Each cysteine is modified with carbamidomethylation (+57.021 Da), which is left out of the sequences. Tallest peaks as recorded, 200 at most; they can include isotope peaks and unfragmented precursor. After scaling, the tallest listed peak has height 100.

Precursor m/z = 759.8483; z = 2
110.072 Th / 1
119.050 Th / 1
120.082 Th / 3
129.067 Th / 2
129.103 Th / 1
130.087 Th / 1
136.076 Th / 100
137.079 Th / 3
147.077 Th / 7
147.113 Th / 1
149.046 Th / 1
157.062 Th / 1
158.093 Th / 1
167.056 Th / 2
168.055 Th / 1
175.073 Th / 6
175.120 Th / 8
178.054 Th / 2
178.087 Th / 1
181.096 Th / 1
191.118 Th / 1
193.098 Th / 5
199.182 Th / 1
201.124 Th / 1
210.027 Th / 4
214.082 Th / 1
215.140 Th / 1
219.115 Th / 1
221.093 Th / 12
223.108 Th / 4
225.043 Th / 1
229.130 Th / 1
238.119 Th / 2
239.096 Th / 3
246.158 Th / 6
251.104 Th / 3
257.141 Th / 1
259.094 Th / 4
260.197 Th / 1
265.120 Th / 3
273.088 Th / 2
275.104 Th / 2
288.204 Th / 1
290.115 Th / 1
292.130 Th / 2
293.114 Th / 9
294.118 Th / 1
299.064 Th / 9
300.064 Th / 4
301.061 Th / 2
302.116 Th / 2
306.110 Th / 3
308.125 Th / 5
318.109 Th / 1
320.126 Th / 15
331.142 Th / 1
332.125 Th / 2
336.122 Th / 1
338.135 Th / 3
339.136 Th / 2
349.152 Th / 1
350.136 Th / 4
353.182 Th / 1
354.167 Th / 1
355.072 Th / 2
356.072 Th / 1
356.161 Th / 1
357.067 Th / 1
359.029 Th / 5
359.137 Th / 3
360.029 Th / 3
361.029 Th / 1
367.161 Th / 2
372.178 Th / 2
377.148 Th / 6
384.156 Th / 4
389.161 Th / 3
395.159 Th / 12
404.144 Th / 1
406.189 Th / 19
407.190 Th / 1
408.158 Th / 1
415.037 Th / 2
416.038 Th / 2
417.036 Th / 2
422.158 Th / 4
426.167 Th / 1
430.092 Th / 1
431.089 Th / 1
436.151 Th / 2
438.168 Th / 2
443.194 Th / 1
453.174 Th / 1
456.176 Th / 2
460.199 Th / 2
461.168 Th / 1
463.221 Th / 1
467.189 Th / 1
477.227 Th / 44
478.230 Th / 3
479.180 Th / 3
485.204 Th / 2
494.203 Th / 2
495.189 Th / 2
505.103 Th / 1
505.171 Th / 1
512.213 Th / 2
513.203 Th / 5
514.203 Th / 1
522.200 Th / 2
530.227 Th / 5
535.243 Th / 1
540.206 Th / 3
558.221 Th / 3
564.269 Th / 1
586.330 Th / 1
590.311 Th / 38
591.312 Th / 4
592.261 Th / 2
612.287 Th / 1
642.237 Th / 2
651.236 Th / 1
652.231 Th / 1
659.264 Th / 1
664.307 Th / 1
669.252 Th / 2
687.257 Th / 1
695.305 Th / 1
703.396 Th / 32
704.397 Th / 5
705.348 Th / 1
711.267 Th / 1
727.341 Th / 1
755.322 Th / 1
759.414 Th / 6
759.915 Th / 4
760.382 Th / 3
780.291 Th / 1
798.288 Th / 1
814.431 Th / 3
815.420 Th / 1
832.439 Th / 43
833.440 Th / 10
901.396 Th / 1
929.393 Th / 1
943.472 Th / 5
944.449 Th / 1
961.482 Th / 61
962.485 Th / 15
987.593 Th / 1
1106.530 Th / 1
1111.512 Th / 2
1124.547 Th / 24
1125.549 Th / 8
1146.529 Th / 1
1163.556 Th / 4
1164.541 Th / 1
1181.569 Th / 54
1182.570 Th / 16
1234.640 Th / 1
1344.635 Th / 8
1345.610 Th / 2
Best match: SSYGYEELLACAR
Estimated probability: 0.99
Calculated mass: 1517.6820 Da | Bonds covered: 11 of 12 | Precursor neutral mass: 1517.682 Da
Peak annotations:
m/z 136.076: imm(Y)
m/z 137.079: imm(Y) isotope
m/z 147.077: a2
m/z 157.062: b2-H2O
m/z 158.093: y1-NH3
m/z 175.073: b2
m/z 175.120: y1
m/z 193.098: internal YG-CO
m/z 221.093: internal YG
m/z 223.108: internal SY-CO
m/z 229.130: y2-NH3
m/z 246.158: y2
m/z 251.104: internal SY
m/z 259.094: internal EE
m/z 265.120: internal YE-CO
m/z 275.104: internal YE-H2O
m/z 290.115: internal SYG-H2O
m/z 293.114: internal YE
m/z 294.118: internal YE isotope
m/z 308.125: internal SYG
m/z 320.126: b3-H2O
m/z 332.125: internal GYE-H2O
m/z 338.135: b3
m/z 350.136: internal GYE
m/z 354.167: internal EEL-H2O
m/z 367.161: a4
m/z 372.178: internal EEL
m/z 377.148: b4-H2O
m/z 384.156: internal YGY
m/z 389.161: y3-NH3
m/z 395.159: b4
m/z 404.144: internal YEE-H2O
m/z 406.189: y3
m/z 407.190: y3 isotope
m/z 422.158: internal YEE
m/z 460.199: y4-NH3
m/z 477.227: y4
m/z 478.230: y4 isotope
m/z 479.180: internal GYEE
m/z 513.203: internal YGYE
m/z 514.203: internal YGYE isotope
m/z 530.227: a5
m/z 535.243: internal YEEL
m/z 540.206: b5-H2O
m/z 558.221: b5
m/z 590.311: y5
m/z 591.312: y5 isotope
m/z 664.307: y11-NH3 2+
m/z 669.252: b6-H2O
m/z 703.396: y6
m/z 704.397: y6 isotope
m/z 814.431: y7-H2O
m/z 832.439: y7
m/z 833.440: y7 isotope
m/z 901.396: a8
m/z 929.393: b8
m/z 943.472: y8-H2O
m/z 944.449: y8-NH3
m/z 961.482: y8
m/z 962.485: y8 isotope
m/z 1106.530: y9-H2O
m/z 1124.547: y9
m/z 1125.549: y9 isotope
m/z 1163.556: y10-H2O
m/z 1164.541: y10-NH3
m/z 1181.569: y10
m/z 1182.570: y10 isotope
m/z 1344.635: y11

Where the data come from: Cleaved with trypsin. Instrument | Q Exactive.